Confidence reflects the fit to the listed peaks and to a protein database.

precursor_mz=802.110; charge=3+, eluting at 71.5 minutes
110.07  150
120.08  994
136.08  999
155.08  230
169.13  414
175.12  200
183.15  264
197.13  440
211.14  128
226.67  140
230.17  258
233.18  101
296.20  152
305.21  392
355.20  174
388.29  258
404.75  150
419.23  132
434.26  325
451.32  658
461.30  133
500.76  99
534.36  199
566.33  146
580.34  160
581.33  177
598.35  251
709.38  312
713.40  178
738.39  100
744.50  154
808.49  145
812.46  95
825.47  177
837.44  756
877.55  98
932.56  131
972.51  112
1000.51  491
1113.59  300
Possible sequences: {"(tmtpro)-EFQQYLPVVMGPLM(ox)K(tmtpro)": 0.99}
Modifications: a TMTpro tag on the N-terminus, oxidation on M14 and a TMTpro tag on K15 | Theoretical neutral mass: 2403.3191 Da | Intensity explained: 77% | Bond coverage: 9 of 14 | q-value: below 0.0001 | Source protein: Importin-5 (IPO5, O00410) | Residues: 618-632 | Stretches of unproven order: P7-G11, P12-L13
Fragment ions: immonium F 120.08; immonium Y 136.08; internal GP 155.08; internal PV-CO 169.13; internal LP-CO 183.15; internal PV 197.13; internal LP 211.14; internal PVV 296.20; tag ion 305.21; y4^2 404.75; b1 434.26; y1 451.32; y2-CH4SO 534.36; y2-H2O 580.34; b2 581.33; y2 598.35; b3 709.38; y4-CH4SO 744.50; y4 808.49; b4 837.44; y6-CH4SO 932.56; a5 972.51; b5 1000.51; b6 1113.59

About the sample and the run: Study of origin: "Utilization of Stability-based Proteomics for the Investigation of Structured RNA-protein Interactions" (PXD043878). Sample from Homo sapiens. Experimental condition: strain: LNCaP; material: nuclear lysate. Proteins were cut into peptides with trypsin. Measured on Orbitrap Exploris 480 (HCD).